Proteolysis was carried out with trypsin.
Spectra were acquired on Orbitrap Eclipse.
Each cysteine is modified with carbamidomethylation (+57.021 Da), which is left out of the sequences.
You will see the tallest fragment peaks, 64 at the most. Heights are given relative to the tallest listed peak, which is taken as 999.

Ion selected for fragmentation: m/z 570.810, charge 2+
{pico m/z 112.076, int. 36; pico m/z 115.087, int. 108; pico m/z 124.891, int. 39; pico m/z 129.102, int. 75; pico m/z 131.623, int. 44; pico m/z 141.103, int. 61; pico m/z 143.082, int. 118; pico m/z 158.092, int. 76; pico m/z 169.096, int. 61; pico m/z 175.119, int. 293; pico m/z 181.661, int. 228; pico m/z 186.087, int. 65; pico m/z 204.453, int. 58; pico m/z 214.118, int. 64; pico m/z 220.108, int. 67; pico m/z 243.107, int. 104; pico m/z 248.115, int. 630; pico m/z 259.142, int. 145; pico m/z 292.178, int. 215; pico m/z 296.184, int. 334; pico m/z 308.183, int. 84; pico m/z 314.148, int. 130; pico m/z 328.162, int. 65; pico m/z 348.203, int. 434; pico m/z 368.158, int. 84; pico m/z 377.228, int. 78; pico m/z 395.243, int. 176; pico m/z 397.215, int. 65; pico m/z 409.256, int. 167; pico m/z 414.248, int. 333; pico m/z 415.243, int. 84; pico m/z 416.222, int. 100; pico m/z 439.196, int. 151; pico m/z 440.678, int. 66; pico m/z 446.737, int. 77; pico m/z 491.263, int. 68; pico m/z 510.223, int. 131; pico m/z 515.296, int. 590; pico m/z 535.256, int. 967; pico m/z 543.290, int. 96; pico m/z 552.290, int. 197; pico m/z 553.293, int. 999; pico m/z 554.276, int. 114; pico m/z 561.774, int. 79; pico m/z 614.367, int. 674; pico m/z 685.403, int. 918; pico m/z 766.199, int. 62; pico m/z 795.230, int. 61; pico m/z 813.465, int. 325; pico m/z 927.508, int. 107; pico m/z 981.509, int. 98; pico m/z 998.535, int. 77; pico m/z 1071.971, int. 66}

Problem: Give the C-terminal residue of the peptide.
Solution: R (arginine).

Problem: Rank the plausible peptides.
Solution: AAANQAVTPAAR (confidence 0.99)

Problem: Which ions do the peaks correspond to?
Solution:
685.403 y7+
614.367 y6+
515.296 y5+
414.248 y4+
813.465 y8+
175.119 y1+
439.196 b5-NH3+
510.223 b6-NH3+
314.148 internal ANQ
143.082 b2+
115.087 a2+
927.508 y9+
981.509 y10-NH3+
998.535 y10+
158.092 y1-NH3+
491.263 y10-NH3++
397.215 y4-NH3+
186.087 internal AN
328.162 b4+
214.118 b3+
141.103 internal PA-CO
169.096 internal PA

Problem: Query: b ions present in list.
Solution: b2, b3 and b4.

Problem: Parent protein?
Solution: PPE family protein PPE18 (PPE18, L7N675), residues 325 to 336; the same sequence is also encoded elsewhere (other genes: 1).